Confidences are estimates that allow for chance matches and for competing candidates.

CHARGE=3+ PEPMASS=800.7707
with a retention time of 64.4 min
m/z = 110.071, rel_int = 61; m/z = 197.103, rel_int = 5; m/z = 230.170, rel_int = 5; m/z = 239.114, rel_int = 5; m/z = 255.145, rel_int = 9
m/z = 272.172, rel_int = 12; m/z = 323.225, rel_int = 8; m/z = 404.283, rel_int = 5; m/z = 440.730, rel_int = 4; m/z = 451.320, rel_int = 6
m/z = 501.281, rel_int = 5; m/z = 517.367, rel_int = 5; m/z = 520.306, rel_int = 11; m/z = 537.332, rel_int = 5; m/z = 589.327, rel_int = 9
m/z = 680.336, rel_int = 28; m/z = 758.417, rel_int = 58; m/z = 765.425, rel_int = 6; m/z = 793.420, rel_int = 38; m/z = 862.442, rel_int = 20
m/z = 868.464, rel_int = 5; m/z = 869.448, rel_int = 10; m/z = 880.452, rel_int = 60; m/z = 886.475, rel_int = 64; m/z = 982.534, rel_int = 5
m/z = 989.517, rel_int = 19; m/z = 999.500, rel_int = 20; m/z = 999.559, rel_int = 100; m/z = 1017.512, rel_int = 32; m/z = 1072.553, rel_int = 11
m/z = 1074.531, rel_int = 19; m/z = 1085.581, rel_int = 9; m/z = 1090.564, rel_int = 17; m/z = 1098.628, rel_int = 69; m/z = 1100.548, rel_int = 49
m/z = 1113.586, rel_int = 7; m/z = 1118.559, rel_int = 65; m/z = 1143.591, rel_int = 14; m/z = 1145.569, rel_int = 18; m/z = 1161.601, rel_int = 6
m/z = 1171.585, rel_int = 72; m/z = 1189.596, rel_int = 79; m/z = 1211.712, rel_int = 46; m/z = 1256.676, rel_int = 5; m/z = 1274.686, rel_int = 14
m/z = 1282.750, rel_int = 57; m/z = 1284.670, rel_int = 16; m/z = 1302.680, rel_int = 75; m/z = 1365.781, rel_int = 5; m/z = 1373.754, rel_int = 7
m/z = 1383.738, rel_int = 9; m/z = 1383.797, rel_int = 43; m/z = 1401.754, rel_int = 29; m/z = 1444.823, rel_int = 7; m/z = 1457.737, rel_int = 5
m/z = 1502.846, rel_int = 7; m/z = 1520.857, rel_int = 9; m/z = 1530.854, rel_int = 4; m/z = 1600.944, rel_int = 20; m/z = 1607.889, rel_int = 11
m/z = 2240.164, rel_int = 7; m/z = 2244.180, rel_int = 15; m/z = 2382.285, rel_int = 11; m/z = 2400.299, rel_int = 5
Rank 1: (tmtpro)-SQC(cam)ISHTALVLQGSLTQPR - firm, 99%
Modifications: a TMTpro tag on the N-terminus and carbamidomethylation on C3
Molecular formula: C96[13C]7H175N29[15N]2O32S
Intensity explained: 86%
Bond coverage: 13 of 18
Observed mass: 2399.290 Da
Assignments: 272.172 is y2, 501.281 is y4, 758.417 is y7, 886.475 is y8, 999.559 is y9, 1098.628 is y10, 1211.712 is y11, 1282.750 is y12, 1383.797 is y13, 1520.857 is y14, 1607.889 is y15, 520.306 is b2, 680.336 is b3, 793.420 is b4, 880.452 is b5, 1017.512 is b6, 1118.559 is b7, 1189.596 is b8, 1302.680 is b9, 1401.754 is b10, 255.145 is y2-NH3, 868.464 is y8-H2O, 869.448 is y8-NH3, 982.534 is y9-NH3, 1365.781 is y13-H2O, 1502.846 is y14-H2O, 862.442 is b5-H2O, 999.500 is b6-H2O, 1100.548 is b7-H2O, 1171.585 is b8-H2O, 1284.670 is b9-H2O, 1383.738 is b10-H2O, 765.425 is a4, 989.517 is a6, 1090.564 is a7, 1161.601 is a8, 1274.686 is a9, 1373.754 is a10, 2400.299 is prec, 239.114 is int. HT, 110.071 is immonium H

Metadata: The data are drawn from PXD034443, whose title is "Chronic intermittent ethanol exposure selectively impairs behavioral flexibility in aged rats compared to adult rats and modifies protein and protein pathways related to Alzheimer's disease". The biological source of the sample is Rattus norvegicus. Digest: trypsin. MS instrument: Q Exactive HF.